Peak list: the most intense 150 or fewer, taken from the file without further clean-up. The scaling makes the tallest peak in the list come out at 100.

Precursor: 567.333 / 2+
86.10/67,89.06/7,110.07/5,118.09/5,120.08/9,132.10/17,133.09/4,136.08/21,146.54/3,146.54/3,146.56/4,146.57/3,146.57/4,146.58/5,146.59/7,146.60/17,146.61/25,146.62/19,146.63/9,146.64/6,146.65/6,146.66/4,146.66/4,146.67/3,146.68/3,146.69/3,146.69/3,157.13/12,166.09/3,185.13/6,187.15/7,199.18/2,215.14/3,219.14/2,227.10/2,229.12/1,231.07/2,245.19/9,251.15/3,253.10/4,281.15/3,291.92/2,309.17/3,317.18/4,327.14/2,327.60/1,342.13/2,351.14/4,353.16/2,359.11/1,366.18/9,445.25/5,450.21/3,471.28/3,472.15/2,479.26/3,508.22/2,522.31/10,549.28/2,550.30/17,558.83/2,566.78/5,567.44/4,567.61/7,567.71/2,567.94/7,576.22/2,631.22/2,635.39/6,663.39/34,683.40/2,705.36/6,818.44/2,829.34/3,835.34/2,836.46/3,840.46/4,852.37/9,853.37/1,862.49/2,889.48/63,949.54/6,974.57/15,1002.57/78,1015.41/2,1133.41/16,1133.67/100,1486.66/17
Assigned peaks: 86.10 imm(L/I), 110.07 imm(H), 132.10 y1, 157.13 a2, 185.13 b2, 227.10 int(PE), 229.12 int(ID), 245.19 y2, 251.15 int(HL), 253.10 int(DH), 366.18 int(IDH), 445.25 b8++, 471.28 y4, 479.26 int(LIDH), 522.31 a5, 550.30 b5, 635.39 a6, 663.39 b6, 818.44 y7-H2O, 836.46 y7, 889.48 b8, 949.54 y8, 974.57 a9, 1002.57 b9, 1133.67 prec
Ranking:
  ALIDHLPEIL [very high]
Calculated mass: 1132.6492 Da | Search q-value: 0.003 | Protein match: Serine/threonine-protein phosphatase 4 regulatory subunit 4 (PPP4R4, Q6NUP7) | Residues: 452-461 | Neutral mass: 1132.651 Da | Residues the ladder does not order: A1-L2, D4-H5, P7-E8

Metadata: Derived from Homo sapiens. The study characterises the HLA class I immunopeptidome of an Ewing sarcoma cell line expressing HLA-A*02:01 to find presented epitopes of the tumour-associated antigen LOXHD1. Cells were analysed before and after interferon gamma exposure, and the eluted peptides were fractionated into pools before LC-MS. The sample: run type: fraction series; strain: SK-N-MC expressing HLA-A*02:01; material: cells; health: Ewing sarcoma; treatment: untreated; extract: HLA class I peptides (bb7.2 immunoprecipitation); fraction: 8. Peptides analyzed as is, no protease digest. Instrument = Orbitrap Fusion.